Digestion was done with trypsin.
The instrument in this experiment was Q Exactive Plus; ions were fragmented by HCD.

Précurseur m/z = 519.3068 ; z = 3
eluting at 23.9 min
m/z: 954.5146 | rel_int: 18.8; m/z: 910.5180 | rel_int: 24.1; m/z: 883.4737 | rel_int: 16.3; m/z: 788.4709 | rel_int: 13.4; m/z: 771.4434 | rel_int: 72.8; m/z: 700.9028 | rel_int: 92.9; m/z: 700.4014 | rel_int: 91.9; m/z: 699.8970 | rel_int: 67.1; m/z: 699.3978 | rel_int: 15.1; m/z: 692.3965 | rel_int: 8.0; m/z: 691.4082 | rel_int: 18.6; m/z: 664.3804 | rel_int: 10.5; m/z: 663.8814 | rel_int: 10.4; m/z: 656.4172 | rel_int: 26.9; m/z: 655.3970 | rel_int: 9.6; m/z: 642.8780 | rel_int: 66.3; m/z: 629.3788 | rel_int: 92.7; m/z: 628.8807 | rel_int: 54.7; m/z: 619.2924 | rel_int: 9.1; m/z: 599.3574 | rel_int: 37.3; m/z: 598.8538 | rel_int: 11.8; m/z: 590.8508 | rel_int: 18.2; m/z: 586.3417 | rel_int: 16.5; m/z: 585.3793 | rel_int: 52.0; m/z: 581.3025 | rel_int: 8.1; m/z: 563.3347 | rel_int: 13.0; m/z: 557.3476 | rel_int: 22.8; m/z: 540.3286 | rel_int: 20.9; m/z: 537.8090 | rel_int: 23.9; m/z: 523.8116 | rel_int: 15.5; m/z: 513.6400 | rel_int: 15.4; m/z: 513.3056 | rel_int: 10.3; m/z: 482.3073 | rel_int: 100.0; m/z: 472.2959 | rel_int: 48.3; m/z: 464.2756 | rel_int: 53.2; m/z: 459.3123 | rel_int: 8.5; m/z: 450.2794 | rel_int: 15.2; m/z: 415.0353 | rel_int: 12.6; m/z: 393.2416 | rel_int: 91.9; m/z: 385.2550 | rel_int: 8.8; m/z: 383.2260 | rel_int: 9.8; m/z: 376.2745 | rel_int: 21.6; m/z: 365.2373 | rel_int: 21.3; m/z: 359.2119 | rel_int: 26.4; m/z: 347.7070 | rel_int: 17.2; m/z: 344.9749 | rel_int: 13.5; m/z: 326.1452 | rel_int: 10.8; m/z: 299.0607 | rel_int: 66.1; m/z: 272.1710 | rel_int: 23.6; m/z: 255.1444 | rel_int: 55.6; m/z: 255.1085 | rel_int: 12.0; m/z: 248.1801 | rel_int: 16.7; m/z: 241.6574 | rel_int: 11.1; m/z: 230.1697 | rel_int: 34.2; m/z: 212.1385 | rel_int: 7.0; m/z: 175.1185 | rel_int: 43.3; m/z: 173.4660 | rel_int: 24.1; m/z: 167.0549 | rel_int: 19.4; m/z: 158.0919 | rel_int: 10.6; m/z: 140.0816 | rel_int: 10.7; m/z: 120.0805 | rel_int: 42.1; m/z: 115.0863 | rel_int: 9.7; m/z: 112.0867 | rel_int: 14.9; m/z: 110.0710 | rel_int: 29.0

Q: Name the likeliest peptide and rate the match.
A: [TMT6plex]-ELIADRFPLPR - 0.99

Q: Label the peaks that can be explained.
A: 112.0867 R-NH3 immonium, 120.0805 F immonium, 158.0919 y1-NH3, 175.1185 y1, 230.1697 intact tag, 241.6574 y4++, 255.1444 y2-NH3, 272.1710 y2, 359.2119 b1, 385.2550 y3, 393.2416 y6++, 464.2756 b6++, 472.2959 b2, 482.3073 y4, 513.3056 precursor-H2O+++, 513.6400 precursor-H2O+++ M+1, 537.8090 b7++, 585.3793 b3, 586.3417 b8++, 599.3574 y10++, 629.3788 y5, 642.8780 b9++, 656.4172 b4, 691.4082 b10++, 771.4434 b5, 883.4737 y7-NH3, 910.5180 b6-NH3, 954.5146 y8-NH3

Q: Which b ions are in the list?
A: b1, b2, b3, b4, b5, b6, b7, b8, b9 and b10.

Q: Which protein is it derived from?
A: Protein transport protein SEC23 (CTHT_0066370, G0SGH7, Chaetomium thermophilum), residues 698 to 708.

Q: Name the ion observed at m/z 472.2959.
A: m/z 472.2959 is due to b2, that is, the first 2 residues (EL), charge 1+.